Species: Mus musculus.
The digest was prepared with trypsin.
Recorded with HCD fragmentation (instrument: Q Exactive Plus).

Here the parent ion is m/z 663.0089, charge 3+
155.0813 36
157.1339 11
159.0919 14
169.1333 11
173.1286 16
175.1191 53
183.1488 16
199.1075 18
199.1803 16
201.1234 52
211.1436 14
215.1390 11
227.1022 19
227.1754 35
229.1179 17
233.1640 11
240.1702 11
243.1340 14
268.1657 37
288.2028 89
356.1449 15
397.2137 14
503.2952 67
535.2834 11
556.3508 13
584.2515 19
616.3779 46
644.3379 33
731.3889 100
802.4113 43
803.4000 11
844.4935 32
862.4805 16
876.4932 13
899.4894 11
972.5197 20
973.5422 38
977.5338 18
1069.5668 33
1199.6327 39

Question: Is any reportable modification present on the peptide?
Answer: No, there is none to report.

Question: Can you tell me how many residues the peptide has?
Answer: 17 residues.

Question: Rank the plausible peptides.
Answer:
  LDVSIEMPEELDISQLR | very high, 99%

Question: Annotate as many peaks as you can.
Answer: y1 = 175.1191; int(PE-CO) = 199.1075; a2 = 201.1234; int(IE-CO) = 215.1390; int(PE) = 227.1022; b2 = 229.1179; int(IE) = 243.1340; y2 = 288.2028; int(PEE) = 356.1449; b4-H2O = 397.2137; y4 = 503.2952; y5 = 616.3779; y7 = 844.4935; y8 = 973.5422; y10 = 1199.6327